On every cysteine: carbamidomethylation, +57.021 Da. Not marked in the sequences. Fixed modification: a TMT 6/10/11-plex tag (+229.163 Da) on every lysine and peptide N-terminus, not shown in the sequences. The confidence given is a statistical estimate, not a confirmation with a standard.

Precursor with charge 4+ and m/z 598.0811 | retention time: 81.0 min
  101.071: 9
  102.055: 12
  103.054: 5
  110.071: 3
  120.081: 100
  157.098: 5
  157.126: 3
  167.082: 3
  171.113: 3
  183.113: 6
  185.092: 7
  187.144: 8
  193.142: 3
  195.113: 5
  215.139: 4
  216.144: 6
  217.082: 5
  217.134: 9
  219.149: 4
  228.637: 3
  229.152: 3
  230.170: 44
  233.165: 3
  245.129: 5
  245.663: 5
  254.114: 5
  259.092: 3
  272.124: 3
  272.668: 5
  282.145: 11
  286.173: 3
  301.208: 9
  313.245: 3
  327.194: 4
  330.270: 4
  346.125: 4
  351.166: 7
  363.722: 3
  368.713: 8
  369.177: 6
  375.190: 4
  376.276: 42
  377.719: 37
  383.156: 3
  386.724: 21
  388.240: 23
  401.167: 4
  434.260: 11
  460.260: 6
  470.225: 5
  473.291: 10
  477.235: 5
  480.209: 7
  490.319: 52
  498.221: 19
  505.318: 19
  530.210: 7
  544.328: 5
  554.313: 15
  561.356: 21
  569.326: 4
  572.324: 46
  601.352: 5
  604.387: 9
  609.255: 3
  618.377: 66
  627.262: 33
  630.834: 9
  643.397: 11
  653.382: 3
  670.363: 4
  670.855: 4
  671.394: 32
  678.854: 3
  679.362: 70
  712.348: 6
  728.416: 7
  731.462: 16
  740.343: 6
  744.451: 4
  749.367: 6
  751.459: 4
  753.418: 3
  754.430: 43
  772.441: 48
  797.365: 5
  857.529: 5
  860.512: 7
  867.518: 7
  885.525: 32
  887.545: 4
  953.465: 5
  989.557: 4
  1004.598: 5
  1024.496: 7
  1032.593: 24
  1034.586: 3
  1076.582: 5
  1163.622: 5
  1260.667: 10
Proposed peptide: ASPSVTLFPPSSEELGANK, 99%
Mods: only the fixed ones; Explained intensity: 77%; Measured neutral mass: 2388.295 Da
Annotated peaks: 102.055 is imm(E), 120.081 is imm(F), 157.098 is int. SP-CO, 167.082 is int. SP-H2O, 171.113 is int. LG, 185.092 is int. SP, 187.144 is int. TL-CO, 195.113 is int. PP, 215.139 is int. TL, 217.082 is int. SE, 217.134 is int. FP-CO, 230.170 is tag ion, 245.129 is int. FP, 245.663 is y2++, 254.114 is int. SPS-H2O, 259.092 is int. EE, 272.124 is int. SPS, 272.668 is y3-NH3++, 282.145 is int. PPS, 301.208 is b1, 346.125 is int. SEE, 369.177 is int. PPSS, 376.276 is y1, 388.240 is b2, 401.167 is int. PSSE, 473.291 is y2-NH3, 490.319 is y2, 498.221 is int. PPSSE, 530.210 is int. PSSEE, 544.328 is y3-NH3, 554.313 is b4-H2O, 561.356 is y3, 572.324 is b4, 601.352 is y4-NH3, 618.377 is y4, 627.262 is int. PPSSEE, 630.834 is y10++, 643.397 is a5, 653.382 is b5-H2O, 670.363 is y11-H2O++, 670.855 is y11-NH3++, 671.394 is b5, 679.362 is y11++, 731.462 is y5, 754.430 is b6-H2O, 772.441 is b6, 857.529 is a7, 860.512 is y6, 867.518 is b7-H2O, 885.525 is b7, 1004.598 is a8, 1032.593 is b8, 1076.582 is y8, 1260.667 is y10

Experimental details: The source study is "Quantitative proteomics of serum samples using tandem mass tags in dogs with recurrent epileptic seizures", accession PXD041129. The analysed material came from Canis lupus. Serum proteomes of dogs were compared across four groups: healthy controls, idiopathic epilepsy with antiepileptic medication, idiopathic epilepsy without medication, and structural epilepsy. Samples were labeled with TMT six-plex and pooled with an internal standard. Experimental condition: material: serum. Enzymatic digestion was performed using trypsin. Acquisition was done on Q Exactive.